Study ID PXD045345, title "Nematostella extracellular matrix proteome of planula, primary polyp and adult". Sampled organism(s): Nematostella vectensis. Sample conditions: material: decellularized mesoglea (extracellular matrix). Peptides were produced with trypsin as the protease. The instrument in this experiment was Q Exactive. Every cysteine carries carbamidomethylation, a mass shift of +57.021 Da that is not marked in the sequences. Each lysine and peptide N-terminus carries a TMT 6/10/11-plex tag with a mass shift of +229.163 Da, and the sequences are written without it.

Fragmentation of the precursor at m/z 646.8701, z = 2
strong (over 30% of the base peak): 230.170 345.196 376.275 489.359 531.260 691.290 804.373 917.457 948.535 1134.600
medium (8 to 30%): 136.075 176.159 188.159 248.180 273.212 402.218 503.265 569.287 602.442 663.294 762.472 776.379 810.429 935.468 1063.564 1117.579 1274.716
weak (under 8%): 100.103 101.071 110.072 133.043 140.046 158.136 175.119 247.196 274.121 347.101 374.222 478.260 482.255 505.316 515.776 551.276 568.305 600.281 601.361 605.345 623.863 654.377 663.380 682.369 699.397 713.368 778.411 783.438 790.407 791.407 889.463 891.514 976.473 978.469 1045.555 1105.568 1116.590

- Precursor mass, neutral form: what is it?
  First m/z − 1.00728, then × 2: 1291.726 Da.

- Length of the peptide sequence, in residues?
  7 residues long.

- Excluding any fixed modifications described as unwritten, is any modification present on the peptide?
  Nope.

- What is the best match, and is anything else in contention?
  {"DGECIIK": 0.99}

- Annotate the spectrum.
  whole tag	230.170
y1	376.275
b5	804.373
b4	691.290
b1	345.196
y2	489.359
b6	917.457
y6	948.535
b3	531.260
a5	776.379
y4	762.472
y3	602.442
a4	663.294
a3	503.265
b2	402.218
a6	889.463
y5	891.514
internal GEC	347.101
a2	374.222
internal CI	274.121
C(cam) immonium	133.043

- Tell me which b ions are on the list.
  b1, b2, b3, b4, b5 and b6.

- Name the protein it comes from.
  cAMP-dependent protein kinase type II regulatory subunit (NEMVEDRAFT_v1g169332, A7SDH8), residues 277 to 283.

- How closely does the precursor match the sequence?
  With a calculated m/z of 646.8679, the error comes to +3.5 ppm.

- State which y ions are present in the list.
  y1, y2, y3, y4, y5 and y6.